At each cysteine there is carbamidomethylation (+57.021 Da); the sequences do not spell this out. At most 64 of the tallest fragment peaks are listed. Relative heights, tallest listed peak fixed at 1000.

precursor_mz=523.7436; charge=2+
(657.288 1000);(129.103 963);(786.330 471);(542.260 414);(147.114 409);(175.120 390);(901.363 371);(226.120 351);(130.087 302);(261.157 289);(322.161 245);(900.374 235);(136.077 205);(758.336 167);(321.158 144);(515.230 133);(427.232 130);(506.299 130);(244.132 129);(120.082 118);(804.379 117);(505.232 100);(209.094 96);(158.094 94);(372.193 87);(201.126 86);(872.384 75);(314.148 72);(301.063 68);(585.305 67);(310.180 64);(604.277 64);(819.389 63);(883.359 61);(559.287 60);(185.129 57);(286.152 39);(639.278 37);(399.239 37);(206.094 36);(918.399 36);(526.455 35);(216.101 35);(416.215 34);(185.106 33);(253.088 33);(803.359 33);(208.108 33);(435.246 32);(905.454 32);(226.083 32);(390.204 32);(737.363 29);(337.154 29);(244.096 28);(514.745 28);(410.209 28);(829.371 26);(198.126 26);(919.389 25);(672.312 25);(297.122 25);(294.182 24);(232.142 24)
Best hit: (fo)-REIDDENK
Probability correct: 85%
PTMs: formylation on the N-terminus | Precursor error: +4.8 ppm | Backbone bonds with an ion: 7 of 7 | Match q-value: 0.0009 | Measured neutral mass: 1045.473 Da
Labelled peaks:
(657.288 1000) (b5);(129.103 963) (y1-H2O);(786.330 471) (b6);(542.260 414) (b4);(147.114 409) (y1);(175.120 390) (?);(901.363 371) (?);(226.120 351) (?);(130.087 302) (y1-NH3);(261.157 289) (y2);(322.161 245) (?);(900.374 235) (b7);(136.077 205) (?);(758.336 167) (a6);(321.158 144) (?);(515.230 133) (prec-NH3++);(427.232 130) (b3);(506.299 130) (?);(244.132 129) (y2-NH3);(120.082 118) (?);(804.379 117) (?);(505.232 100) (y4);(209.094 96) (?);(158.094 94) (?);(372.193 87) (y3-H2O);(201.126 86) (?);(872.384 75) (a7);(314.148 72) (b2);(301.063 68) (?);(585.305 67) (?);(310.180 64) (?);(604.277 64) (?);(819.389 63) (?);(883.359 61) (?);(559.287 60) (?);(185.129 57) (?);(286.152 39) (a2);(639.278 37) (b5-H2O);(399.239 37) (a3);(206.094 36) (?);(918.399 36) (?);(526.455 35) (?);(216.101 35) (internal EN-CO);(416.215 34) (?);(185.106 33) (b1);(253.088 33) (?);(803.359 33) (?);(208.108 33) (?);(435.246 32) (?);(905.454 32) (?);(226.083 32) (internal EN-H2O);(390.204 32) (y3);(737.363 29) (?);(337.154 29) (?);(244.096 28) (internal EN);(514.745 28) (prec-H2O++);(410.209 28) (b3-NH3);(829.371 26) (?);(198.126 26) (?);(919.389 25) (?);(672.312 25) (?);(297.122 25) (b2-NH3);(294.182 24) (?);(232.142 24) (?)

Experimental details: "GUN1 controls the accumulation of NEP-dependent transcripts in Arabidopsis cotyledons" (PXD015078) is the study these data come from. The analysed material came from Arabidopsis thaliana. Conditions of this sample: strain: Col-0; genotype: wild type; material: seedlings (cotyledons); treatment: lincomycin; time: 6 days after sowing; extract: soluble protein fraction. Protease: trypsin. Run on Q Exactive.